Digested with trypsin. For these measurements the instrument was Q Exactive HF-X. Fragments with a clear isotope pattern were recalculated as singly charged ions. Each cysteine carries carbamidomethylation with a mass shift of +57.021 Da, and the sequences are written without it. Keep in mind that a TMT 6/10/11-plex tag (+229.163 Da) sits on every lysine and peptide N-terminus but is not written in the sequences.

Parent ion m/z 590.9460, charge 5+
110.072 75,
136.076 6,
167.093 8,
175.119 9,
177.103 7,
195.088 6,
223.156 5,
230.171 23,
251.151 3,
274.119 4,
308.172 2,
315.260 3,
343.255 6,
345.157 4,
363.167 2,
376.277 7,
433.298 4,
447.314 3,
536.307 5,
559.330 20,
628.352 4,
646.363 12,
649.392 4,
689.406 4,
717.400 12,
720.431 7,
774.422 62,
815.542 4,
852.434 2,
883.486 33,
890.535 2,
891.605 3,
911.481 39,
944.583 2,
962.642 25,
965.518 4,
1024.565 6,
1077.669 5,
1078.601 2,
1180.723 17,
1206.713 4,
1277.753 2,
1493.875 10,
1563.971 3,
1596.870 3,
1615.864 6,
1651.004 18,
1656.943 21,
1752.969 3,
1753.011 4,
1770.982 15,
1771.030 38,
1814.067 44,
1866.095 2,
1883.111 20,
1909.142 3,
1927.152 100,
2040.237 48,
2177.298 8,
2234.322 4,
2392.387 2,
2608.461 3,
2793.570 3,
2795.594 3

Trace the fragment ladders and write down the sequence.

With m/z 590.9460 and charge 5+, the precursor has a neutral mass of 2949.694 Da.

y-ion ladder, read starting at the C-terminus, from H2O plus a proton (19.018):
y1 376.277: +357.259 = K(+229.16)
y2 433.298: +57.021 = G
y4 891.605: +458.307 = a mass that would fit K(+229.16) + T
y5 962.642: +71.037 = A
y6 1077.669: +115.027 = D
y7 1206.713: +129.044 = E
y8 1563.971: +357.258 = K(+229.16)
y9 1651.004: +87.033 = S
y10 1814.067: +163.063 = Y
y11 1927.152: +113.085 = L/I
y12 2040.237: +113.085 = L/I
y13 2177.298: +137.061 = H
y14 2234.322: +57.024 = G
y16 2392.387: +158.065 = a mass that would fit A + S, or G + T
y18 2608.461: +216.074 = a mass that would fit D + T, or E + S
From the final y ion to the whole peptide (MH+): 342.24 = L/I with the terminal +229.16

The b-ion series, read from the N-terminus, with a start of 1.007 (one proton):
b1 343.255: +342.248 = L/I with the terminal +229.16
b3 559.330: +216.075 = a mass that would fit D + T, or E + S
b4 646.363: +87.033 = S
b5 717.400: +71.037 = A
b6 774.422: +57.022 = G
b7 911.481: +137.059 = H
b8 1024.565: +113.084 = L/I

The steps fix L(216.075 Da)SAGHLLYSKEDA(458.307 Da)GK, where a mass stands for residues that they leave open. L is written for L/I.

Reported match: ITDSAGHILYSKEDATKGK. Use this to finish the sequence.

216.075 = TD (calculated 216.075)
458.307 = TK(tmt) (calculated 458.306)
Whole peptide: calculated 2949.695 Da, measured 2949.694.

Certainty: 99%
Matched peaks: 110.072 imm H, 136.076 imm Y, 167.093 internal-GH-CO, 195.088 internal-GH, 223.156 internal-HI-CO, 230.171 tag ion, 251.151 internal-HI, 308.172 internal-GHI, 315.260 a1, 343.255 b1, 376.277 y1, 433.298 y2, 559.330 b3, 628.352 b4-H2O, 646.363 b4, 689.406 a5, 717.400 b5, 774.422 b6, 883.486 a7, 891.605 y4, 911.481 b7, 962.642 y5, 1024.565 b8, 1077.669 y6, 1206.713 y7, 1563.971 y8, 1651.004 y9, 1814.067 y10, 1909.142 y11-H2O, 1927.152 y11, 2040.237 y12, 2177.298 y13, 2234.322 y14, 2392.387 y16, 2608.461 y18